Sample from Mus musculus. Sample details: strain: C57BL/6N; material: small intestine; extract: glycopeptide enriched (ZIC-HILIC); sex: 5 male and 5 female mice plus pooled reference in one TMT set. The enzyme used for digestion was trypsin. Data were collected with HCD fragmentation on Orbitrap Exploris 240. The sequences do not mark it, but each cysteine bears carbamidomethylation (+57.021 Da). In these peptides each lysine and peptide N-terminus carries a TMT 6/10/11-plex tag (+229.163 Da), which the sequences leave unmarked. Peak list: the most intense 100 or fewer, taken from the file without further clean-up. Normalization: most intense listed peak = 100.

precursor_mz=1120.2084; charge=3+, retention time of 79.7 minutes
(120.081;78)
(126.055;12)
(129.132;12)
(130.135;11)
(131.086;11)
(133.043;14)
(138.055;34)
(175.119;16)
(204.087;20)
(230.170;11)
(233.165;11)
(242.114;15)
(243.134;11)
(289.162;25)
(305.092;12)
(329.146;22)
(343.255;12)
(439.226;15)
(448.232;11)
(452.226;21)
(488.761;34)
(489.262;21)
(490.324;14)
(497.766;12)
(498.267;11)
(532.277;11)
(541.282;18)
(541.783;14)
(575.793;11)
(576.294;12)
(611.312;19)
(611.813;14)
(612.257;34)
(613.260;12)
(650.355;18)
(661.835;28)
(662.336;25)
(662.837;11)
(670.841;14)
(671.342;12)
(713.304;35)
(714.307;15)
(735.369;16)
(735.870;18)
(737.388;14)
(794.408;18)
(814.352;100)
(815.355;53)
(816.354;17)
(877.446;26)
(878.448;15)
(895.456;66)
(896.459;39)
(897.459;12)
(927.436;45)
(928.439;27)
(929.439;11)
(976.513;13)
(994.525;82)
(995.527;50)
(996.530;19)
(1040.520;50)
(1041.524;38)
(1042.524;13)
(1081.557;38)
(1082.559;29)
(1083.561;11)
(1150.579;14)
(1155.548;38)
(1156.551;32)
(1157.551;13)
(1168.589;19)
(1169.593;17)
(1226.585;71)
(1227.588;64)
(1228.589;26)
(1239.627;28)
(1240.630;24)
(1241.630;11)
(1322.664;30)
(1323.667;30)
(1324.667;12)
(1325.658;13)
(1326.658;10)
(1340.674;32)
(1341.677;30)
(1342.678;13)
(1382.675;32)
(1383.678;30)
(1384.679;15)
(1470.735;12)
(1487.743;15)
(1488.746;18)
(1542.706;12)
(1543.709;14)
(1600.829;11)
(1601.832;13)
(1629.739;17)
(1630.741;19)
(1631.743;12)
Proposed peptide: LFCSGTVSSATFLESCGVADLITTCYGGR
P(correct): 0.99
Competing matches: -
Modifications: only the fixed ones; Elemental formula: C141[13C]4H229N36[15N]O48S3; Intensity explained: 80%; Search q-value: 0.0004; Protein match: Glycerol-3-phosphate dehydrogenase [NAD(+)], cytoplasmic (Gpd1, P13707); Protein positions: 241-269; Taxon: Mus musculus
Ion assignments:
ion	m/z
F immonium	120.081
reporter	129.132
reporter	130.135
C(cam) immonium	133.043
y1	175.119
tag ion	230.170
LE internal	243.134
y3	289.162
CSG internal	305.092
b1	343.255
y4	452.226
b2	490.324
y5	612.257
y5 13C	613.260
b3	650.355
y6	713.304
y6 13C	714.307
b4	737.388
b5	794.408
y7	814.352
y7 13C	815.355
y7 13C2	816.354
b6-18	877.446
b6-18 13C	878.448
b6	895.456
b6 13C	896.459
b6 13C2	897.459
y8	927.436
y8 13C	928.439
y8 13C2	929.439
b7-18	976.513
b7	994.525
b7 13C	995.527
b7 13C2	996.530
y9	1040.520
y9 13C	1041.524
y9 13C2	1042.524
b8	1081.557
b8 13C	1082.559
b8 13C2	1083.561
b9-18	1150.579
y10	1155.548
y10 13C	1156.551
y10 13C2	1157.551
b9	1168.589
b9 13C	1169.593
y11	1226.585
y11 13C	1227.588
y11 13C2	1228.589
b10	1239.627
b10 13C	1240.630
b10 13C2	1241.630
b11-18	1322.664
b11-18 13C	1323.667
b11-18 13C2	1324.667
y12	1325.658
y12 13C	1326.658
b11	1340.674
b11 13C	1341.677
b11 13C2	1342.678
y13	1382.675
y13 13C	1383.678
y13 13C2	1384.679
b12	1487.743
b12 13C	1488.746
y14	1542.706
y14 13C	1543.709
b13	1600.829
b13 13C	1601.832
y15	1629.739
y15 13C	1630.741
y15 13C2	1631.743